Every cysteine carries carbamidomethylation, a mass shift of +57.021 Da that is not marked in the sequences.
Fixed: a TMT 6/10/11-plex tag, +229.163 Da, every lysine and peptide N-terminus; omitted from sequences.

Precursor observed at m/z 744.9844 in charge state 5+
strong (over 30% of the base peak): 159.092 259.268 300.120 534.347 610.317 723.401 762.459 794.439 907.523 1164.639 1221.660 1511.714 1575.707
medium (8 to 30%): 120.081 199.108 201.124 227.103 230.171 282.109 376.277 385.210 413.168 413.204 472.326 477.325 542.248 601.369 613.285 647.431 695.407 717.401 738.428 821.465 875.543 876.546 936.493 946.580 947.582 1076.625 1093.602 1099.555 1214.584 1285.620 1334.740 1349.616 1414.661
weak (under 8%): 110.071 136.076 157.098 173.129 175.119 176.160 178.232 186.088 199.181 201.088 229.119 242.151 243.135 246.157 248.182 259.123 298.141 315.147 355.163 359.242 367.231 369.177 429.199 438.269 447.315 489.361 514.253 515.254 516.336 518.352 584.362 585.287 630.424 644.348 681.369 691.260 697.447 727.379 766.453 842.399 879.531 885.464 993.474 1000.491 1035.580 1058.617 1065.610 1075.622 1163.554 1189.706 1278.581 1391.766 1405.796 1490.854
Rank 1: HAGDIALWAGLAGGAESILIPEADYDM[Oxidation]HEIIAR
Certainty: secure
Mass error: +1.0 ppm
Intensity explained: 61%
Cleavages seen: 22 of 32
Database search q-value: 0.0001
Protein match: ATP-dependent 6-phosphofructokinase (pfkA, O34529)
Location: 172-204
Protein's organism: Bacillus subtilis
Neutral mass: 3719.886 Da
Order taken from the database: G3-D4, A12-I20, P21-E22
Marked peaks: 175.119: y1+ | 246.157: y2+ | 359.242: y3+ | 472.326: y4+ | 601.369: y5+ | 738.428: y6+ | 885.464: y7+ | 1000.491: y8+ | 1163.554: y9+ | 1278.581: y10+ | 1349.616: y11+ | 1575.707: y13+ | 367.231: b1+ | 438.269: b2+ | 610.317: b4+ | 723.401: b5+ | 794.439: b6+ | 907.523: b7+ | 1093.602: b8+ | 1164.639: b9+ | 1221.660: b10+ | 1334.740: b11+ | 821.465: y7-CH4SO+ | 936.493: y8-CH4SO+ | 1099.555: y9-CH4SO+ | 1214.584: y10-CH4SO+ | 1285.620: y11-CH4SO+ | 1414.661: y12-CH4SO+ | 1511.714: y13-CH4SO+ | 695.407: a5+ | 879.531: a7+ | 1065.610: a8+ | 173.129: internal-SI-CO | 186.088: internal-AGG | 199.108: internal-PE-CO | 201.088: internal-AE | 201.124: internal-SI | 227.103: internal-PE | 229.119: internal-DI | 242.151: internal-AGL | 243.135: internal-EI | 298.141: internal-PEA | 315.147: internal-WAG | 413.168: internal-PEAD | 691.260: internal-PEADYD | 110.071: immonium H | 136.076: immonium Y | 159.092: immonium W | 230.171: whole tag

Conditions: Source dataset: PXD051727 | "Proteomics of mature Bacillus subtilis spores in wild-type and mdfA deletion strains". The sample was obtained from Bacillus subtilis PY79. Sample details: strain: PY79; material: mature spores; extract: high pH reversed-phase peptide fraction; fraction: 4. Digestion: trypsin. Which instrument? Orbitrap Fusion.